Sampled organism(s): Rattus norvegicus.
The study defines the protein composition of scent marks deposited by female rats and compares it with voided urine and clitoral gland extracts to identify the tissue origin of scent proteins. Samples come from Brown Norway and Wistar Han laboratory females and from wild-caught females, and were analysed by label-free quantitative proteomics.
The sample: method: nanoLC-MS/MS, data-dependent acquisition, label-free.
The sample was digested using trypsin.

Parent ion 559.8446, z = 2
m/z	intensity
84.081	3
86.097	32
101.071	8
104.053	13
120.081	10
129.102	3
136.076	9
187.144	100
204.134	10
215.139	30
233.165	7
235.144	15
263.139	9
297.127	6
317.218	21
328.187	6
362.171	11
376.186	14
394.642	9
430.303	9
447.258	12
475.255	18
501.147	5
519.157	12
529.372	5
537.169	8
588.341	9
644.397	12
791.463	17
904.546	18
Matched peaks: imm. K-NH3 at 84.081 | imm. L/I at 86.097 | imm. F at 120.081 | y1-H2O at 129.102 | a2 at 187.144 | y2 at 204.134 | b2 at 215.139 | y3 at 317.218 | internal DVI at 328.187 | internal FDV at 362.171 | internal LFD at 376.186 | y4 at 430.303 | internal LFDV at 475.255 | y5 at 529.372 | y6 at 644.397 | y7 at 791.463 | y8 at 904.546
Likeliest peptide: TLLFDVILGK
Probability: 0.99
Next best: n/a
Formula: C54H91N11O14; Error: -0.0 ppm; Cleavages seen: 7 of 9; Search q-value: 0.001; Protein match: RCG27497 (Cyssl1, A6K7F5); Protein positions: 85-94; Protein's organism: Rattus norvegicus; Order not shown by the fragments: T1-L2, G9-K10